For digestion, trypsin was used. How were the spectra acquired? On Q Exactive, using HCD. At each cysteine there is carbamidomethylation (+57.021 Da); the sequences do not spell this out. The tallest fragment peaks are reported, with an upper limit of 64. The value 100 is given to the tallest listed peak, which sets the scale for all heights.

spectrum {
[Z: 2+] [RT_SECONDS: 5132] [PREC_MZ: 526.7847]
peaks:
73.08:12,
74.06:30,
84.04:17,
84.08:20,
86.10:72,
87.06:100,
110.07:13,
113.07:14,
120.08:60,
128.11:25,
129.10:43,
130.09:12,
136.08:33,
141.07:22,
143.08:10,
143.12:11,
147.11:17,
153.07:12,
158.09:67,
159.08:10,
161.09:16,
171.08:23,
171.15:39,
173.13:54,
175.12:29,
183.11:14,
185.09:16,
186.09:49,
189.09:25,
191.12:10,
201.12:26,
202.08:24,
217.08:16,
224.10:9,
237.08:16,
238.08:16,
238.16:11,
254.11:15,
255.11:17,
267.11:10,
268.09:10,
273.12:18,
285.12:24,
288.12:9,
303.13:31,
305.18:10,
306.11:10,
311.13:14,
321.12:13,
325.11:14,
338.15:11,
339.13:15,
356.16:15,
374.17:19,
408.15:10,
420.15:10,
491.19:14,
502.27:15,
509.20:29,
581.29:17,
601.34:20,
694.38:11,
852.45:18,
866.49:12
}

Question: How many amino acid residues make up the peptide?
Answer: The peptide has 10 residues.

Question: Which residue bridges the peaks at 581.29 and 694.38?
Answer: A gap of 113.09 fits leucine or isoleucine (L/I), residue mass 113.08.

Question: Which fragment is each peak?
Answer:
| m/z | ion |
|---|---|
| 147.11 | y1 |
| 305.18 | y3 |
| 581.29 | y5 |
| 694.38 | y6 |
| 852.45 | y8 |
| 201.12 | b2 |
| 129.10 | y1-H2O |
| 130.09 | y1-NH3 |
| 183.11 | b2-H2O |
| 173.13 | a2 |
| 288.12 | internal-EAS |
| 74.06 | immonium T |
| 84.04 | immonium E-H2O |
| 84.08 | immonium K-NH3 |
| 86.10 | immonium L/I |
| 120.08 | immonium F |

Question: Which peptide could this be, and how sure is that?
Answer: VTSAIFEASK
Probability: 99%

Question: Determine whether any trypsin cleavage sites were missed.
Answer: No, none.

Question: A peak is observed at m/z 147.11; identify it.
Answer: m/z 147.11 = y1; the last residue (K), charge 1+.

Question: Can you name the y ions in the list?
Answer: y1, y3, y5, y6 and y8.

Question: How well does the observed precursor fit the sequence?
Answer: Against the calculated m/z of 526.7848, the error is -0.1 ppm.